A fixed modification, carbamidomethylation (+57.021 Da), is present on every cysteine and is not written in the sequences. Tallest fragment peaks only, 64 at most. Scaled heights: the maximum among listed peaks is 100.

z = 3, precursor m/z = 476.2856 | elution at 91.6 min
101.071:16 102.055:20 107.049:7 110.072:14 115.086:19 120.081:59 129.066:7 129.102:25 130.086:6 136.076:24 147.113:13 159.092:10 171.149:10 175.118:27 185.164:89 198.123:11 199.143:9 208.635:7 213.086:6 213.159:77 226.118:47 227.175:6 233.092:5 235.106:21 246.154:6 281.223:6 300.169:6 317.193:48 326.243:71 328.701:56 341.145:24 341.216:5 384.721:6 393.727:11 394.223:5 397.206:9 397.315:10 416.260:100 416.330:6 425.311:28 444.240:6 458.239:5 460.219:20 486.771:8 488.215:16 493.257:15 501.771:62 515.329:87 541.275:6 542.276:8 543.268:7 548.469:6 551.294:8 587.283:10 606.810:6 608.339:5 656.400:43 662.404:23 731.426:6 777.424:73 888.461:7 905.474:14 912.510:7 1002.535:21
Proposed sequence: VLIVPQN[Deamidated]FVVAAR - near certain, 98%
Modifications: deamidation on N7
Chemical formula: C67H111N17O17
Error: +0.4 ppm
Matched intensity: 69%
Bonds covered: 10 of 12
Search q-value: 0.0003
Measured neutral mass: 1425.835 Da
Order not fixed by the main ion series: V1-L2, N7-F8
Ions assigned: immonium Q 101.071; immonium F 120.081; int(VV-CO) 171.149; y1 175.118; a2 185.164; int(PQ-CO) 198.123; int(VV) 199.143; y4^2+ 208.635; b2 213.159; int(PQ) 226.118; int(LI) 227.175; y2 246.154; y3-NH3 300.169; y3 317.193; b3 326.243; int(PQN[Deamidated]) 341.145; int(VVAA) 341.216; a4 397.315; y4 416.260; b4 425.311; int(PQN[Deamidated]F) 488.215; y9-NH3^2+ 493.257; y9^2+ 501.771; y5 515.329; int(PQN[Deamidated]FV) 587.283; y7 777.424; y8-NH3 888.461; y8 905.474; b8 912.510; y9 1002.535

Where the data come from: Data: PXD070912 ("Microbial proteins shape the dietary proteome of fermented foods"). Recorded for this sample: material: tempeh; extract: SDS lysate, S-Trap tryptic peptides. Proteolysis was carried out with trypsin. Instrument used: Orbitrap Exploris 480. Fragmentation used: HCD.